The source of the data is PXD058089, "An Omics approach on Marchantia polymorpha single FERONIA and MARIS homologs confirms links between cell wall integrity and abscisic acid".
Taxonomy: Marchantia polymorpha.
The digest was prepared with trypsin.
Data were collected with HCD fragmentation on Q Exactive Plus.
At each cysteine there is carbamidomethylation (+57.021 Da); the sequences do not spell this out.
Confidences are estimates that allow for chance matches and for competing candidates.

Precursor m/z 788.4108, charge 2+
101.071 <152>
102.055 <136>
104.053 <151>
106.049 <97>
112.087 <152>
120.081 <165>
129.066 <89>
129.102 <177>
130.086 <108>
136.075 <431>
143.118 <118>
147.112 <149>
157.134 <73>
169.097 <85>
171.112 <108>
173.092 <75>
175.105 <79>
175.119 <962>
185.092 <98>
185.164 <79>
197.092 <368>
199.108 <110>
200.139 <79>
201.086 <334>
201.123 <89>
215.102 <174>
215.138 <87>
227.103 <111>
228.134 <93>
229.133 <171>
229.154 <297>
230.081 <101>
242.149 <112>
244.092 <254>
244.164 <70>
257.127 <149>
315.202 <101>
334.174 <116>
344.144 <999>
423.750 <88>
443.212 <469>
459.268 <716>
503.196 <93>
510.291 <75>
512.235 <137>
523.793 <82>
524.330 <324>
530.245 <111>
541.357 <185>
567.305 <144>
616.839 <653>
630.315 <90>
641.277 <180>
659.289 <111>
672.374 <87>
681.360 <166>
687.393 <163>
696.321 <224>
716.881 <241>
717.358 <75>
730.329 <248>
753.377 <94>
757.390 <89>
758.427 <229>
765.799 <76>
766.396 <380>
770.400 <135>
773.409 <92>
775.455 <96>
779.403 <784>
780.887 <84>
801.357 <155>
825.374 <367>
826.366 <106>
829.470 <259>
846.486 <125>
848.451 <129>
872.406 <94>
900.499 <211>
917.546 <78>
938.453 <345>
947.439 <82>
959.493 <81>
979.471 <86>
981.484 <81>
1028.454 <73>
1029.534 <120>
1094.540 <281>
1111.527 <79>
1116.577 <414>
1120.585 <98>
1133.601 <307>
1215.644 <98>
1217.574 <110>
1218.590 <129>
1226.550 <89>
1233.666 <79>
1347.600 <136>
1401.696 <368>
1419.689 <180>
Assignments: imm(E) = 102.055, imm(R-NH3) = 112.087, imm(Y) = 136.075, AE-CO internal = 173.092, y1 = 175.119, b2-H2O = 197.092, AE internal = 201.086, b2 = 215.102, b3 = 344.144, y7++ = 423.750, b4 = 443.212, y8++ = 459.268, b5-H2O = 512.235, y9++ = 523.793, y4-NH3 = 524.330, b5 = 530.245, y4 = 541.357, y10++ = 567.305, y11++ = 616.839, b6-H2O = 641.277, b6 = 659.289, y12++ = 681.360, y5-NH3 = 687.393, y13++ = 716.881, b7 = 730.329, y6-NH3 = 758.427, y6 = 775.455, parent-H2O++ = 779.403, b8 = 801.357, y7-NH3 = 829.470, y7 = 846.486, b9 = 872.406, y8-NH3 = 900.499, y9-NH3 = 1029.534, y10-NH3 = 1116.577, y10 = 1133.601, y11-NH3 = 1215.644, b13 = 1401.696
Peptide call: [Acetyl]-TAEVSEAAAYPLRR - 99%
Modifications: acetylation on the N-terminus; Calculated monoisotopic mass: 1574.8053 Da; Mass error: +1.1 ppm; Cleavages seen: 11 of 13; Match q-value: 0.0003; Order not shown by the fragments: P11-R13